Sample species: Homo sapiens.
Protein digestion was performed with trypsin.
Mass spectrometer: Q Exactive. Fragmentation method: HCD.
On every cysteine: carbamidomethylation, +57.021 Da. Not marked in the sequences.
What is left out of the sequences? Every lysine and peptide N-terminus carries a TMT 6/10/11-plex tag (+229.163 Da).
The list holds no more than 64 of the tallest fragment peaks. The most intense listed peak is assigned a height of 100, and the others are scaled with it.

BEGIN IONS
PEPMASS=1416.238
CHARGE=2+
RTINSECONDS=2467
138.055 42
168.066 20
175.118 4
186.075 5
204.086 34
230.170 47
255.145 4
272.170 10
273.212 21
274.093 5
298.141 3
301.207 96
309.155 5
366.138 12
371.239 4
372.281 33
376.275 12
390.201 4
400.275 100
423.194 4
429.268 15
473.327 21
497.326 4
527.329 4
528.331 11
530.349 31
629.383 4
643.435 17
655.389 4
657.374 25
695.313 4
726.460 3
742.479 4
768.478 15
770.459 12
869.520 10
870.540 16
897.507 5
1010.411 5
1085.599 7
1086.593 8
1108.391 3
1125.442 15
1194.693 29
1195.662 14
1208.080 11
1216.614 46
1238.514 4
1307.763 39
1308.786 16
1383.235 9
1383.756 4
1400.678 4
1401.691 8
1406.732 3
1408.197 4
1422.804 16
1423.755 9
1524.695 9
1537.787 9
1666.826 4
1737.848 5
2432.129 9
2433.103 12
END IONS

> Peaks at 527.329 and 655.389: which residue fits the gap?
Here the gap is 128.060, a match for glutamine (Q) with its residue mass of 128.059.

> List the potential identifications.
AVPPNNSNAAEDDLPTVELQGVVPR
Certainty: very strong

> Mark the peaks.
175.118 y1, 230.170 tag ion, 255.145 y2-NH3, 272.170 y2, 273.212 a1, 301.207 b1, 309.155 PPN internal, 371.239 y3, 372.281 a2, 400.275 b2, 423.194 PPNN internal, 497.326 b3, 527.329 y5, 655.389 y6, 768.478 y7, 897.507 y8, 1194.693 y11, 1208.080 y23-NH3++, 1216.614 y23++, 1307.763 y12, 1422.804 y13, 1524.695 b13